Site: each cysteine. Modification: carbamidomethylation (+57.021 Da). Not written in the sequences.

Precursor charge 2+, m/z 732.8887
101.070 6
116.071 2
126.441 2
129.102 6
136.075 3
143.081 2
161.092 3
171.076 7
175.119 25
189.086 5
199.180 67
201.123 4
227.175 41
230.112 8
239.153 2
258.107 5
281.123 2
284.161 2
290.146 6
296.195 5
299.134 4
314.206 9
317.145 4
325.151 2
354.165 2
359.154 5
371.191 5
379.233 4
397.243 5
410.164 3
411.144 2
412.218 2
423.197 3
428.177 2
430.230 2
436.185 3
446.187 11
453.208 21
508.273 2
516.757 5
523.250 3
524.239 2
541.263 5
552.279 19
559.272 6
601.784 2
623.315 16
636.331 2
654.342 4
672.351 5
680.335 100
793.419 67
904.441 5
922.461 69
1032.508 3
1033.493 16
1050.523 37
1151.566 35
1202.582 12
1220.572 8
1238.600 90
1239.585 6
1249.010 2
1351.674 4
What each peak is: y1 +R (175.119), y2 +D (290.146), y3 +Y (453.208), y4 +V (552.279), y5 +A (623.315), y6 +G (680.335), y7 +L (793.419), y8 +E (922.461), y9 +Q (1050.523), y10 +T (1151.566), y11 +S (1238.600), y12 +L (1351.674), b2 +LL (227.175), b3 +S (314.206), b6 +TQE (672.351), y3-NH3 (436.185), y9-H2O (1032.508), y9-NH3 (1033.493), y9-H2O++ (516.757), b3-H2O (296.195), b4-H2O (397.243), b6-H2O (654.342), a2 (199.180), ST-CO internal (161.092), ST-H2O internal (171.076), ST internal (189.086), LS internal (201.123), TQ internal (230.112), QE internal (258.107), STQ-H2O internal (299.134), STQ internal (317.145), TQE internal (359.154), QEL internal (371.191), LSTQ internal (430.230), STQE internal (446.187), immonium Q (101.070), immonium Y (136.075)
Putative IDs:
1. LLSTQELGAVYDR: 99%
Elemental formula: C64H105N17O22
Share of listed intensity explained: 89%
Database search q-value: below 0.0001
Protein: Rab-GAP TBC domain-containing protein (SMACR_01360, A0A8S8ZY98)
Residues: 577-589
Organism: Sordaria macrospora
Neutral mass: 1463.763 Da
Residues the ladder does not order: none

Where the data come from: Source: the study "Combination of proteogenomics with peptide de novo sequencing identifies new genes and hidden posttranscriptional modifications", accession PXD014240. Sample: Sordaria macrospora. Conditions of this sample: strain: R19027 (wild type); genotype: wild type; genome: PRJNA391581; material: mycelium; time: 7 days; medium: BMM liquid medium; method: trypsin digestion, pH 8. Digestion enzyme: trypsin.